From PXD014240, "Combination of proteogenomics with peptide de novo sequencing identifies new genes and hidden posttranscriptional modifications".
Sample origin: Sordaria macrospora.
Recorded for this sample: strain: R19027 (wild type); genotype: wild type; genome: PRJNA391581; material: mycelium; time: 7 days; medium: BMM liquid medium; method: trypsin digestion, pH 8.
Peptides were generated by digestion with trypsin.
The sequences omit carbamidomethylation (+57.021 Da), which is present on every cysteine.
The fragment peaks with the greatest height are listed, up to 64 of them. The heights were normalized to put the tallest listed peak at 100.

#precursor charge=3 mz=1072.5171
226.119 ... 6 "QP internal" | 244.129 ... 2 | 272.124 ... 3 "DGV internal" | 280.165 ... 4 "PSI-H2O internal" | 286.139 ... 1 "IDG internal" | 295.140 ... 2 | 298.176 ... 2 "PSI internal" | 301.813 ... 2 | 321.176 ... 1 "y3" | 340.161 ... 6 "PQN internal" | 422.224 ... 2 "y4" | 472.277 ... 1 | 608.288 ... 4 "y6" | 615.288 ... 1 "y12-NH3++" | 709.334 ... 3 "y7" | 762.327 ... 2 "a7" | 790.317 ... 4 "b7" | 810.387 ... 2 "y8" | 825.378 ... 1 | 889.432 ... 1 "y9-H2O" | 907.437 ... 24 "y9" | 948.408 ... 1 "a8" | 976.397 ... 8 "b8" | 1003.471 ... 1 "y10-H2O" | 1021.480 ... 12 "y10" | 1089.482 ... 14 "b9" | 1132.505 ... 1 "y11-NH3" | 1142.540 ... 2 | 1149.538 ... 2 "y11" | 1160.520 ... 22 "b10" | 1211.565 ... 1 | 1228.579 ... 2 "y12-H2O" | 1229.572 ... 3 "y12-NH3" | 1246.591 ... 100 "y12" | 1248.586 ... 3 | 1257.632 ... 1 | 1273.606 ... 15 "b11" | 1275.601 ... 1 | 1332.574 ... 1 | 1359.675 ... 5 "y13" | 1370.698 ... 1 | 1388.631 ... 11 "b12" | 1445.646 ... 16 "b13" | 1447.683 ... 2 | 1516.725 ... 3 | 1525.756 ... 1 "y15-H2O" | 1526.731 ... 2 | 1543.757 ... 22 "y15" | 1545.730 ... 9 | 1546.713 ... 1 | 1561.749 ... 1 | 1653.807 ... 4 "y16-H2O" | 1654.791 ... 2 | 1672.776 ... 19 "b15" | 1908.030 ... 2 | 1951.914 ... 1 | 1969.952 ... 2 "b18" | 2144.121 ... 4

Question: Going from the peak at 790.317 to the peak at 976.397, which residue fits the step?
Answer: Gap 186.080: tryptophan (W), residue mass 186.079.

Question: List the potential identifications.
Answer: DMSFTAHWLAIDGVQPSIPQNPTTGETSSK (prob. 99%)

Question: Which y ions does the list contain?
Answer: y3, y4, y6, y7, y8, y9, y10, y11, y12, y13 and y15.

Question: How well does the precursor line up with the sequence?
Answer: The m/z calculates to 1072.5153, so the error is +1.7 ppm.